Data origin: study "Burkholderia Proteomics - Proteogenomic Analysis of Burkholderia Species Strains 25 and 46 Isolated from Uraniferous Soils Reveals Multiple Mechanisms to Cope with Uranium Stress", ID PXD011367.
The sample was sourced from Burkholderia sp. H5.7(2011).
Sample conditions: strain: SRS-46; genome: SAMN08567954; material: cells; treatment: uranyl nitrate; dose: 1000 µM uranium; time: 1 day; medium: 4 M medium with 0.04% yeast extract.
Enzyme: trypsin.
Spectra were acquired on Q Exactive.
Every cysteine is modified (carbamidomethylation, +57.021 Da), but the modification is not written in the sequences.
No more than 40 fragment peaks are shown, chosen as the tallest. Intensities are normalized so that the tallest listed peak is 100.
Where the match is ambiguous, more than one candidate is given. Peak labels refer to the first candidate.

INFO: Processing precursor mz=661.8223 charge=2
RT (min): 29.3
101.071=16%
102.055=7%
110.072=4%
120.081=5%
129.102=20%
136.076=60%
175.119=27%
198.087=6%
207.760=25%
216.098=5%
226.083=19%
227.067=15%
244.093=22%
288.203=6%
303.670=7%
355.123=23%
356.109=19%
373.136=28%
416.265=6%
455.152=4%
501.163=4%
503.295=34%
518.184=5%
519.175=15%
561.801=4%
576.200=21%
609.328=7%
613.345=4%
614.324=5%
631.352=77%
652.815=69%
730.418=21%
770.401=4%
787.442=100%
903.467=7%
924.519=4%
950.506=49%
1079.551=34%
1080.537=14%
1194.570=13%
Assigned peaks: 175.119: y1 +R, 288.203: y2 +L, 416.265: y3 +Q, 503.295: y4 +S, 631.352: y5 +Q, 730.418: y6 +V, 787.442: y7 +G, 950.506: y8 +Y, 1079.551: y9 +E, 1194.570: y10 +D, 244.093: b2 +QD, 373.136: b3 +E, 613.345: y5-H2O, 614.324: y5-NH3, 226.083: b2-H2O, 227.067: b2-NH3, 355.123: b3-H2O, 356.109: b3-NH3, 518.184: b4-H2O, 519.175: b4-NH3, 576.200: b5-NH3, 101.071: a1, 216.098: a2, 652.815: precursor-H2O 2+, 102.055: immonium E, 136.076: immonium Y
Plausible peptides:
1) QDEYGVQSQLR (prob. 0.99)
Monoisotopic mass: 1321.6262 Da
Share of listed intensity explained: 86%
Bonds covered: 10 of 10
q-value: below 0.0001
Observed mass: 1321.630 Da